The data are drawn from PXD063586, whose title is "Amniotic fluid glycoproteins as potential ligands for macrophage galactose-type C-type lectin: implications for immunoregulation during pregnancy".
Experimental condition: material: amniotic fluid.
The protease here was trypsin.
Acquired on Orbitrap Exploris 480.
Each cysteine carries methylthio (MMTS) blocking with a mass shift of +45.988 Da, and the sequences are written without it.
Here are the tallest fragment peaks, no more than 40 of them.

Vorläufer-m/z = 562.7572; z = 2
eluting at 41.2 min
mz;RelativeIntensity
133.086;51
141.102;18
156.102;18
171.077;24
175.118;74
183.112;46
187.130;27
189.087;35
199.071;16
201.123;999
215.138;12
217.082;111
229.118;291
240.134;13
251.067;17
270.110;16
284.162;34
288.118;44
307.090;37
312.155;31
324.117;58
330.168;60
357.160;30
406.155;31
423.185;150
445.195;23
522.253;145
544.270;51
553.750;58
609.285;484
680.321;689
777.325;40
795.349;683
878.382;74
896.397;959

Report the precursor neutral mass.
In daltons, 1123.500, from (m/z − 1.00728) × 2.

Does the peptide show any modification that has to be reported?
No reportable modification.

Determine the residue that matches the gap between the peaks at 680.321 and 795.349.
The spacing of 115.028 matches aspartate (D), whose residue mass is 115.027.

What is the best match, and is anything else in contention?
DLTDASVVCR (99%)

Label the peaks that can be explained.
175.118: y1, 189.087: int(TD-CO), 199.071: int(TD-H2O), 201.123: a2, 215.138: int(LT), 217.082: int(TD), 229.118: b2, 270.110: int(TDA-H2O), 288.118: int(TDA), 307.090: y2-NH3, 312.155: b3-H2O, 324.117: y2, 330.168: b3, 406.155: y3-NH3, 423.185: y3, 445.195: b4, 522.253: y4, 553.750: p-H2O^2, 609.285: y5, 680.321: y6, 795.349: y7, 878.382: y8-H2O, 896.397: y8